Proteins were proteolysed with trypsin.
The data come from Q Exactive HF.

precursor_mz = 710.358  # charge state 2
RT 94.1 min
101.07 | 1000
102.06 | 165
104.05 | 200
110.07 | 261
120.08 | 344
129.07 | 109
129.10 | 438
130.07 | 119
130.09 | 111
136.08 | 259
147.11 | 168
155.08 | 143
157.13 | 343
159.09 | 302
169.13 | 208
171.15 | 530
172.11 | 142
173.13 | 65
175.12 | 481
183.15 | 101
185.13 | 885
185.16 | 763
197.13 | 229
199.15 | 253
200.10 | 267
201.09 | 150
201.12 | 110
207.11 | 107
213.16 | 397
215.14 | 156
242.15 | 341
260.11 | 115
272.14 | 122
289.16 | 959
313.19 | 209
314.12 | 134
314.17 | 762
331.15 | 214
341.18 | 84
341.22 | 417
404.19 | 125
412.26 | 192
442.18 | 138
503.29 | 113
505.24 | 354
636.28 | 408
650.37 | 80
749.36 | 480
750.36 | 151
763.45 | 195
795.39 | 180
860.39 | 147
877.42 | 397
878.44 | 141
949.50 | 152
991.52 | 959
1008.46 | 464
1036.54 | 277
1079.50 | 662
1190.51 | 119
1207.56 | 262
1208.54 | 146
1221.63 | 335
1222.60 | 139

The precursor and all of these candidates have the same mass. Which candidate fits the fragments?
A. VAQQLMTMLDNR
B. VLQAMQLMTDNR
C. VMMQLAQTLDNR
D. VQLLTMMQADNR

B, that is, VLQAMQLMTDNR.

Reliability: 0.99
Explained peaks: imm. Q at 101.07, y2 at 289.16, a2 at 185.16, y9 at 1079.50, y1 at 175.12, y6 at 749.36, y8 at 1008.46, b3 at 341.22, y5 at 636.28, b2 at 213.16, y7 at 877.42, y4 at 505.24, y10 at 1207.56, internal QAM at 331.15, internal LQA at 313.19, imm. M at 104.05, b4 at 412.26, y7-NH3 at 860.39, y3 at 404.19, y2-NH3 at 272.14
Likely co-fragmented peptide: VVGQSADLFSLQR/2 at m/z 710.38, with b2 at 199.15, y4 at 503.29, y6 at 763.45, y9 at 1036.54, y11 at 1221.63